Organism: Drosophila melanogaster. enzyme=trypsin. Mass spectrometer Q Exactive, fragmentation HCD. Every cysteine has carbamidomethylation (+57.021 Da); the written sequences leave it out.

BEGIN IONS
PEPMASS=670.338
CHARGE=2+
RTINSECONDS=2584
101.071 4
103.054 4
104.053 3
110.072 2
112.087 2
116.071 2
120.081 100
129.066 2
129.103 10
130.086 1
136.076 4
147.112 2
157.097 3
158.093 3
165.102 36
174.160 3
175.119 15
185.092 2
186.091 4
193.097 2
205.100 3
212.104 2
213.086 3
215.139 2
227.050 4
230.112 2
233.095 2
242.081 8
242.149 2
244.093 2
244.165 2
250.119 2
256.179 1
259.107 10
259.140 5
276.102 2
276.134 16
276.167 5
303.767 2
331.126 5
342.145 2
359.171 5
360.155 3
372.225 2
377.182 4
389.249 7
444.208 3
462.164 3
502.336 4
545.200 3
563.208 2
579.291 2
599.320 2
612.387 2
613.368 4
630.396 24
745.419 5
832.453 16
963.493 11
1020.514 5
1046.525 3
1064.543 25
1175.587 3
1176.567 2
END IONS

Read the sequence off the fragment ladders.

Precursor: m/z 670.338; charge: 2+; neutral mass: 1338.661 Da.

Stepping through the y ions from the C-terminus, beginning from water plus a proton (19.018):
y1 175.119: +156.101 = R
y2 276.167: +101.048 = T
y3 389.249: +113.082 = L/I
y4 502.336: +113.087 = L/I
y5 630.396: +128.060 = Q
y6 745.419: +115.023 = D
y7 832.453: +87.034 = S
y8 963.493: +131.040 = M
y9 1064.543: +101.050 = T
Delta mass, final y ion to intact peptide (MH+): 275.13 = a gap that fits F + Q, or K + M(+15.99) (order open)

The b-ion series, read from the N-terminus, with a start of 1.007 (one proton):
b2 276.134: +275.127 = a gap that fits F + Q, or K + M(+15.99) (order open)
b3 377.182: +101.048 = T

Sequence with mass gaps: [275.127]TMSDQLLTR. L = Leu or Ile.

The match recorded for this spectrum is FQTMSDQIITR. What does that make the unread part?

- FQ: calculated 275.127, observed 275.127
The peptide's calculated mass is 1338.660 Da.

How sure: almost certain
Annotation:
101.07 → Q immonium
104.05 → M immonium
112.09 → R-NH3 immonium
120.08 → F immonium
158.09 → y1-NH3
175.12 → y1
205.10 → internal TM-CO
212.10 → internal QT-H2O
215.14 → internal IT
230.11 → internal QT
233.10 → internal TM
242.15 → internal QI
244.09 → internal DQ
259.11 → b2-NH3
259.14 → y2-NH3
276.13 → b2
276.17 → y2
331.13 → internal SDQ
359.17 → b3-H2O
360.16 → b3-NH3
372.23 → y3-NH3
377.18 → b3
389.25 → y3
444.21 → internal SDQI
462.16 → internal MSDQ
502.34 → y4
612.39 → y5-H2O
613.37 → y5-NH3
630.40 → y5
745.42 → y6
832.45 → y7
963.49 → y8
1046.53 → y9-H2O
1064.54 → y9